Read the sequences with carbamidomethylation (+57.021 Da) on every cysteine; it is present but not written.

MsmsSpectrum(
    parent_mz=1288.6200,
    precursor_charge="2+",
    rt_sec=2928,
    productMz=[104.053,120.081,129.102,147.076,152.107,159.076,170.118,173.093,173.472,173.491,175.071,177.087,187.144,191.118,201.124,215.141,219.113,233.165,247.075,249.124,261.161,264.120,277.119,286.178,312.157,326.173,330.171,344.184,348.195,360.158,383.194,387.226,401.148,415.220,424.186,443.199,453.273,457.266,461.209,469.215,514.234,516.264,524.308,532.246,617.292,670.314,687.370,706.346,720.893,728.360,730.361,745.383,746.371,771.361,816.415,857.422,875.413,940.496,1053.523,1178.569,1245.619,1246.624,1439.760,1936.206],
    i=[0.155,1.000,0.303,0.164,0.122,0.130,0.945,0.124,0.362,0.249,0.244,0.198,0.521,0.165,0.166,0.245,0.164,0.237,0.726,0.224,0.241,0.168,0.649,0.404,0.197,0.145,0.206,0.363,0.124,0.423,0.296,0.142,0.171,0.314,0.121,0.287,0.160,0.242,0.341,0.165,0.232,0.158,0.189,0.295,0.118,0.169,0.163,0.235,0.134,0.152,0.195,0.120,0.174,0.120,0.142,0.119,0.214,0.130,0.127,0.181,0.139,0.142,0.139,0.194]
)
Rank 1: MDLTAK[hydroxyisobutyryl]ELTEEKETAFEFLSSA, 40%; else another sequence or form, 60%
Fragment ions: 104.053 = immonium M, 120.081 = immonium F, 159.076 = y2-H2O, 177.087 = y2, 247.075 = b2, 264.120 = y3, 286.178 = int(LTA), 326.173 = int(ELT-H2O), 344.184 = int(ELT), 348.195 = int(FLS), 360.158 = b3, 387.226 = int(TAK[hydroxyisobutyryl]), 415.220 = int(AK[hydroxyisobutyryl]E), 424.186 = int(FEF), 443.199 = b4-H2O, 457.266 = int(K[hydroxyisobutyryl]EL), 461.209 = b4, 514.234 = b5-H2O, 516.264 = int(TAK[hydroxyisobutyryl]E), 532.246 = b5, 728.360 = b6-H2O, 746.371 = b6, 857.422 = b7-H2O, 875.413 = b7

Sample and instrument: Sample origin: Mus musculus. Cleaved with trypsin. Precursors were fragmented using HCD; instrument: Q Exactive Plus.